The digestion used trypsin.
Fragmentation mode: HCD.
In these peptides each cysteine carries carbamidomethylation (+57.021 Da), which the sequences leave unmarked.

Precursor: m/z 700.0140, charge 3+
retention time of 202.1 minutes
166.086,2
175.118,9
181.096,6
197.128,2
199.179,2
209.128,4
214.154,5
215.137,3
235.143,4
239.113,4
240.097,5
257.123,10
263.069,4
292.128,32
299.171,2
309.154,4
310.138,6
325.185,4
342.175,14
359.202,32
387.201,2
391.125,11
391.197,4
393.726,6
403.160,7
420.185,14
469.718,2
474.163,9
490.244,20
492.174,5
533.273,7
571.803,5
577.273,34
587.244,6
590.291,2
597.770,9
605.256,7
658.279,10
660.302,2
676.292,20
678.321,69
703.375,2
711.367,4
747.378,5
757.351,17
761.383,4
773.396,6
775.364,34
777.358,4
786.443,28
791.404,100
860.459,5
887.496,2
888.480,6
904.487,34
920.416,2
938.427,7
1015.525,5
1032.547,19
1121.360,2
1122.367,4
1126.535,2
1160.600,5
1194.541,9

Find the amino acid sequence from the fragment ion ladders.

For precursor m/z 700.0140 and charge 3+: neutral mass 2097.020 Da.

y ions read from the C-terminal end; the starting point is water plus a proton (19.018):
y1 175.118: +156.100 = R
y3 359.202: +184.084 = a gap, perhaps P + S
y4 490.244: +131.042 = M
y5 577.273: +87.029 = S
y6 678.321: +101.048 = T
y7 791.404: +113.083 = L/I
y8 904.487: +113.083 = L/I
y9 1032.547: +128.060 = Q
y10 1160.600: +128.053 = Q
From the last y ion to the intact peptide (MH+): 937.43 = a gap (residues unknown)

b series | from N-terminus | start H+ (1.007):
b2 263.069: +262.062 = a gap, perhaps D + M(+15.99), or M + M
b3 391.125: +128.056 = Q
b4 492.174: +101.049 = T
b5 605.256: +113.082 = L/I
b6 676.292: +71.036 = A
b7 775.364: +99.072 = V
b8 938.427: +163.063 = Y
b10 1194.541: +256.114 = tentatively Q + Q

From these steps alone: [gap 262.062]QTLAVYQQLLTSM[gap 184.084]R. Mass does not tell L from I, so L stands for either.

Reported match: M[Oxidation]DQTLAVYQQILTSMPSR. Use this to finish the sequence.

262.062 Da is M[Oxidation]D, whose residues add up to 262.062.
184.084 Da is PS, whose residues add up to 184.085.
Its calculated mass is 2097.023 Da, and the precursor gives 2097.020.

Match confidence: very high, 99%
Interpreted peaks: y1 175.118; int. TL-H2O 197.128; int. TL 215.137; int. QQ 257.123; b2 263.069; int. YQ 292.128; y3-NH3 342.175; y3 359.202; y7-H2O^2 387.201; b3 391.125; int. VYQ 391.197; int. SMPS 403.160; int. YQQ 420.185; b4-H2O 474.163; y4 490.244; b4 492.174; int. YQQI 533.273; y10-H2O^2 571.803; y5 577.273; b5-H2O 587.244; b5 605.256; b6-H2O 658.279; b6 676.292; y6 678.321; b7-CH4SO 711.367; b7-H2O 757.351; y7-H2O 773.396; b7 775.364; y7 791.404; y8 904.487; b8-H2O 920.416; b8 938.427; y9-NH3 1015.525; y9 1032.547; y10 1160.600; b10 1194.541